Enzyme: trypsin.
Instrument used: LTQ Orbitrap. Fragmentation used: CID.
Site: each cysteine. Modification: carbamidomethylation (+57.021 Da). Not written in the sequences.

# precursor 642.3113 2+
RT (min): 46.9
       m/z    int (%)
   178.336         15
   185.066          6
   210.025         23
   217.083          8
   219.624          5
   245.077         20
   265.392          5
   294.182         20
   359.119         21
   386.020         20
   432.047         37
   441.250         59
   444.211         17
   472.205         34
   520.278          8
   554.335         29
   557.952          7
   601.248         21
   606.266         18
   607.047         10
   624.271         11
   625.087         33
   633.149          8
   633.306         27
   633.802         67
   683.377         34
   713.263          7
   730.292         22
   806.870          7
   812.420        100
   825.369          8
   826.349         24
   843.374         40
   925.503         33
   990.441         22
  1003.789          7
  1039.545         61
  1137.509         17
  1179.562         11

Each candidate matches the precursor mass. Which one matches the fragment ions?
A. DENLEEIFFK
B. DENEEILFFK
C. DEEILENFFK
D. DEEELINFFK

(A)
The matched b and y ions number 16 for A, 12 for B, 8 for C and 8 for D.

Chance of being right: 0.99
Interpreted peaks: 217.083 [a2]; 245.077 [b2]; 294.182 [y2]; 359.119 [b3]; 441.250 [y3]; 444.211 [a4]; 472.205 [b4]; 520.278 [y8 2+]; 554.335 [y4]; 601.248 [b5]; 633.306 [p-H2O 2+]; 633.802 [p-NH3 2+]; 683.377 [y5]; 713.263 [b6-NH3]; 730.292 [b6]; 812.420 [y6]; 825.369 [b7-H2O]; 826.349 [b7-NH3]; 843.374 [b7]; 925.503 [y7]; 990.441 [b8]; 1039.545 [y8]; 1137.509 [b9]